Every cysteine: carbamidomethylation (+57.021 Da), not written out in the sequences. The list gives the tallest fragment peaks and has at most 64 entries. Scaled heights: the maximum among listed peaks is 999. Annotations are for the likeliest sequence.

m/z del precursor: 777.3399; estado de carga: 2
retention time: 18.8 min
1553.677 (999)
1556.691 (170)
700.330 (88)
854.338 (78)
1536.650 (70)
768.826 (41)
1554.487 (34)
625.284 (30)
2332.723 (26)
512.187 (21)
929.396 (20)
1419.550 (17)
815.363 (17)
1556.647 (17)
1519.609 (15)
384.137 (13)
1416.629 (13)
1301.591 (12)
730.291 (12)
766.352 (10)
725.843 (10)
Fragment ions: b3 384.137; b4 512.187; b5 625.284; y6 700.330; parent-NH3++ 768.826; y7 815.363; b7 854.338; y8 929.396; y11 1301.591; y12 1416.629; parent 1553.677
Rank 1: HDMQLNDPAENNR (prob. 0.99)
Modifications: none
Monoisotopic mass: 1552.6689 Da
Mass error: -2.3 ppm
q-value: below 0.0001
Measured neutral mass: 1552.665 Da

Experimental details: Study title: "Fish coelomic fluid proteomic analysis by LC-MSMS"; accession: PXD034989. Peptides were produced with trypsin as the protease. Run on timsTOF Pro.